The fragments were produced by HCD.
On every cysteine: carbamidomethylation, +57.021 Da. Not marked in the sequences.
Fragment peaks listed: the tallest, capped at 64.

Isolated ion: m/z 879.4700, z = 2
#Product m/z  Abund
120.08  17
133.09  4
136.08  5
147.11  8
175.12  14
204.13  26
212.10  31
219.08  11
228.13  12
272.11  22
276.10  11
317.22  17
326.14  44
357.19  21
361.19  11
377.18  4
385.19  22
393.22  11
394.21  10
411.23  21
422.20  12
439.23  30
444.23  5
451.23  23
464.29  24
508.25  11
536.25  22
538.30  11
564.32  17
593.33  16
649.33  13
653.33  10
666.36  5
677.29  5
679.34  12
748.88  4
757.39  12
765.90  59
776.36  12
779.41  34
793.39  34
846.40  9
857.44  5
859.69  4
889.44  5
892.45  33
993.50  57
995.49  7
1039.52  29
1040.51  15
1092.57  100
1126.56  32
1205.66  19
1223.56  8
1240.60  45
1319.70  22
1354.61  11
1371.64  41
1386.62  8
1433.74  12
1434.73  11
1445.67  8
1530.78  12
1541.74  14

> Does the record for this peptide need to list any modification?
No modification to report.

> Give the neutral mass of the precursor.
1756.925 Da [(m/z − 1.00728) × 2].

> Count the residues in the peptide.
Its length is 16 residues.

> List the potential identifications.
  GGLPNNIVDVWEFLGK (high, 99%)

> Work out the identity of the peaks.
147.11 y1; 204.13 y2; 317.22 y3; 464.29 y4; 593.33 y5; 779.41 y6; 993.50 y8; 1092.57 y9; 1205.66 y10; 1319.70 y11; 1433.74 y12; 1530.78 y13; 765.90 y13^2+; 228.13 b3; 439.23 b5; 666.36 b7; 757.39 y13-NH3^2+; 422.20 b5-NH3; 536.25 b6-NH3; 649.33 b7-NH3; 411.23 a5; 212.10 int(PN); 326.14 int(PNN); 538.30 int(PNNIV); 653.33 int(PNNIVD); 120.08 imm. F